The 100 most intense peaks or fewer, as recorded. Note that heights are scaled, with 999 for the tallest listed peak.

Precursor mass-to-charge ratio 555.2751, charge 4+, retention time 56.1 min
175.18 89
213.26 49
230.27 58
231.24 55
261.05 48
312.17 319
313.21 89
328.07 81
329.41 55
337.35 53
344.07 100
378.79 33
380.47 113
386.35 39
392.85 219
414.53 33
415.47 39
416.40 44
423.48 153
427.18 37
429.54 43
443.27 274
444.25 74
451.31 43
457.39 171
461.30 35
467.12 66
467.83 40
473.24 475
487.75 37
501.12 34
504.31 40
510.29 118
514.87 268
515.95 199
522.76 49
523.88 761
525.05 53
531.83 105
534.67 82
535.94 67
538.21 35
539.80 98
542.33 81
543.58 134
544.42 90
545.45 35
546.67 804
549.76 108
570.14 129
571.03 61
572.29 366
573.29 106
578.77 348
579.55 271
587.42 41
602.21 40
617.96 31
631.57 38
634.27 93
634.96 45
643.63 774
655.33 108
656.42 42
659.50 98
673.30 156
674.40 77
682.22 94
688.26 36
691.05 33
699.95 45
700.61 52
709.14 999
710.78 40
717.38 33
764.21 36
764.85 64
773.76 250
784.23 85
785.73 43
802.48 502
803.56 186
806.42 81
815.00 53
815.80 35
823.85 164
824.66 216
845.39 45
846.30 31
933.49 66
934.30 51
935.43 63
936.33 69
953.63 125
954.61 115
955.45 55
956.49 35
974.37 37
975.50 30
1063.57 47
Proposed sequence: (+229.16)-NVETEMEQDK(+229.16)EDHR
Certainty: high, 99%
Modifications: a TMT 6/10/11-plex tag on the N-terminus and a TMT 6/10/11-plex tag on K10
Elemental formula: C85[13C]8H150N24[15N]2O34S
Monoisotopic mass: 2217.0738 Da
Explained intensity: 50%
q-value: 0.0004
Species: Paratrimastix pyriformis
Order not shown by the fragments: K10-E11
Fragment annotation: 175.18 y1, 312.17 y2, 344.07 b1, 427.18 y3, 443.27 b2, 444.25 b2 13C, 457.39 y5^2, 473.24 y9^3, 514.87 y6^2, 531.83 b7^2, 538.21 y4-18, 549.76 y11^3, 572.29 b3, 573.29 b3 13C, 578.77 y7^2, 634.27 y8-18^2, 643.63 y8^2, 655.33 b4-18, 673.30 b4, 674.40 b4 13C, 682.22 b13^3, 709.14 y9^2, 773.76 y10^2, 802.48 b5, 803.56 b5 13C, 823.85 y11^2, 933.49 b6, 934.30 b6 13C

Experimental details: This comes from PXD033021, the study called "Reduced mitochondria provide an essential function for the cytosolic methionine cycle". The material is from Paratrimastix pyriformis. Recorded for this sample: material: cells; tmt channels: differential centrifugation subcellular fractions (LOPIT). Cleaved with trypsin. Peptides were fragmented with CID and the spectra were recorded on Orbitrap Fusion. The fragment scans are low resolution (about ±0.5 m/z).